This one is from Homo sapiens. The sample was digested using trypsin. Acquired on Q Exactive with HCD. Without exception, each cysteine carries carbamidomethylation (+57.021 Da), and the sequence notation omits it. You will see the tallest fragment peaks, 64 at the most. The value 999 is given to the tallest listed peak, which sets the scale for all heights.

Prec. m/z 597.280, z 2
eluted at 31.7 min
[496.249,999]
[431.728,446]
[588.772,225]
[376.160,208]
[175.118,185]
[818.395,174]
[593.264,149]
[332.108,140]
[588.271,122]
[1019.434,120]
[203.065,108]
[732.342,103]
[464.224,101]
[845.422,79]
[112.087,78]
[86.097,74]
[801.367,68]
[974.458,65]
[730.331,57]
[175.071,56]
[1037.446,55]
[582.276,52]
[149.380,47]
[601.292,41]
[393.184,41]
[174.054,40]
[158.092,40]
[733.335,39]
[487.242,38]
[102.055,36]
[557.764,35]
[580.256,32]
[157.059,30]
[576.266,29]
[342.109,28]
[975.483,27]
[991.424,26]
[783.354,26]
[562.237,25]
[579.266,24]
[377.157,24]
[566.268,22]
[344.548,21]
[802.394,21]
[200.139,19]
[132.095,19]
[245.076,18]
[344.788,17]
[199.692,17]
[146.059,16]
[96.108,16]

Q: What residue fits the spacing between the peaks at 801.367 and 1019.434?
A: Here the gap is 218.067, a match for tryptophan (W) with dioxidation with its residue mass of 218.069.

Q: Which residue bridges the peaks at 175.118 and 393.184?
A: gap=218.066; residue=tryptophan (W) with dioxidation; residue mass=218.069

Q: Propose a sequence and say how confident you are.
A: {"SDELREAW(diox)R": "90%"}

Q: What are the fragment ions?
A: 496.249 -> y7++; 431.728 -> y6++; 588.772 -> precursor-NH3++; 376.160 -> y2-NH3; 175.118 -> y1; 593.264 -> y4; 332.108 -> b3; 588.271 -> precursor-H2O++; 1019.434 -> b8; 203.065 -> b2; 732.342 -> y5-NH3; 464.224 -> y3; 845.422 -> y6-NH3; 112.087 -> imm R-NH3; 86.097 -> imm L/I; 801.367 -> b7; 974.458 -> y7-NH3; 730.331 -> b6; 175.071 -> a2; 601.292 -> b5; 393.184 -> y2; 158.092 -> y1-NH3; 487.242 -> y7-H2O++; 102.055 -> imm E; 783.354 -> b7-H2O; 245.076 -> internal DE